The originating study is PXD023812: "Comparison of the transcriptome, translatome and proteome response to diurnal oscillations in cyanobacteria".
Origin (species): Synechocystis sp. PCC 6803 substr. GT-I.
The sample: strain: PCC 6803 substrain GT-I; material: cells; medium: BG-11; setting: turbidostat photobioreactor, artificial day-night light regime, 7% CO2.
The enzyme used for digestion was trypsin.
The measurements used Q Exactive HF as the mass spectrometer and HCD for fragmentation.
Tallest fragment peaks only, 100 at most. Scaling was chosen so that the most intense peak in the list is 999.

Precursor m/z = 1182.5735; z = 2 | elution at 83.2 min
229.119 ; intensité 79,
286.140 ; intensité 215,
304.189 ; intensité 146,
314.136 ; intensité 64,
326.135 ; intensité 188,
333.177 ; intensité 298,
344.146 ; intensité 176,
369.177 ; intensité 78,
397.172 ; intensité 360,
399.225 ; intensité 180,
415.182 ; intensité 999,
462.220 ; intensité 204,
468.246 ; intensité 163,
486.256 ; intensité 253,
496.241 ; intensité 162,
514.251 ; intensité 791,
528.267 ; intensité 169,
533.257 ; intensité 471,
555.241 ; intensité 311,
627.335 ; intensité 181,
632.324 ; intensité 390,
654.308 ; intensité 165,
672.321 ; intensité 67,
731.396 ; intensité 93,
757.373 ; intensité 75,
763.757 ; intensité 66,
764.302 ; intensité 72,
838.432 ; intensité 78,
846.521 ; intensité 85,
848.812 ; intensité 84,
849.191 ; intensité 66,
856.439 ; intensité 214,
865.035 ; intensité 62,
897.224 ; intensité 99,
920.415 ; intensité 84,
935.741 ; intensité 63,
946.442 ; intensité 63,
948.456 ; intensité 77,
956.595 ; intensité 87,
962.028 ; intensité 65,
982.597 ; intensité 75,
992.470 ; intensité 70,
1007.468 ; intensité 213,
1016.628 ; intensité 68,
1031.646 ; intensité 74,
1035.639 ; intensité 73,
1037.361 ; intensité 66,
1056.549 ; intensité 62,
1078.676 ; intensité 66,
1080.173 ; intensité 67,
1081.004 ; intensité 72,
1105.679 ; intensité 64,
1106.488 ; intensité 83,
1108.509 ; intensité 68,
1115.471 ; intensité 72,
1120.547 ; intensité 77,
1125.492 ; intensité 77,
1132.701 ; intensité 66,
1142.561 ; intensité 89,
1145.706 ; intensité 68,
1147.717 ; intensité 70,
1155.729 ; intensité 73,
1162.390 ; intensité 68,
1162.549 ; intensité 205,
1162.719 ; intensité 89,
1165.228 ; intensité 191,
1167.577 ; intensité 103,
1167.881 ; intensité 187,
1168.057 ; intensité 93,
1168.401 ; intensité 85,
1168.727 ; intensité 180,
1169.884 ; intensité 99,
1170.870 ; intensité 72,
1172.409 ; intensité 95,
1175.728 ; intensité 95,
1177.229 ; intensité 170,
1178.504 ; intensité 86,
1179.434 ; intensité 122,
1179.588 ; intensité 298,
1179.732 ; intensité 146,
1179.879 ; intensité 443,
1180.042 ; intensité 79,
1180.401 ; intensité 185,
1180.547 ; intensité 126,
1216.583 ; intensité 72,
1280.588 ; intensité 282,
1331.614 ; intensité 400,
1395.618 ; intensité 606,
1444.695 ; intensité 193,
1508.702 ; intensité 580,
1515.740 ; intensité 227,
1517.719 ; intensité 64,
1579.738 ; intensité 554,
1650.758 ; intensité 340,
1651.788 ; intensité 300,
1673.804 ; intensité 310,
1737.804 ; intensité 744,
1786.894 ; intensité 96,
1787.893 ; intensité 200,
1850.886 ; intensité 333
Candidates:
  EVDAVISAAIDC(cam)IM(ox)EVVAEGEK - secure
Modified residues: carbamidomethylation on C12 and oxidation on M14
Formula: C99H166N24O38S2
Calculated mass: 2363.1236 Da
Intensity explained: 59%
Cleavages seen: 17 of 21
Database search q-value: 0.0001
Protein match: DNA-binding protein HU (hup, P73418)
Species: Synechocystis sp.
Precursor neutral mass: 2363.132 Da
Residues whose order the peaks leave open: E1-V2, M14-E15, G20-K22
Ion assignments: b2 229.119, int. VDA 286.140, b3-H2O 326.135, y3 333.177, b3 344.146, b4-H2O 397.172, int. DAVI 399.225, b4 415.182, y4 462.220, a5 486.256, b5-H2O 496.241, b5 514.251, y5 533.257, b6 627.335, y6 632.324, y7 731.396, b9-H2O 838.432, b9 856.439, y9 1007.468, y10 1120.547, y11-CH4SO 1216.583, y11 1280.588, y12-CH4SO 1331.614, y12 1395.618, y13-CH4SO 1444.695, y13 1508.702, y14-CH4SO 1515.740, y14 1579.738, y15 1650.758, y16-CH4SO 1673.804, y16 1737.804, y17-CH4SO 1786.894, y17-CH4SO isotope 1787.893, y17 1850.886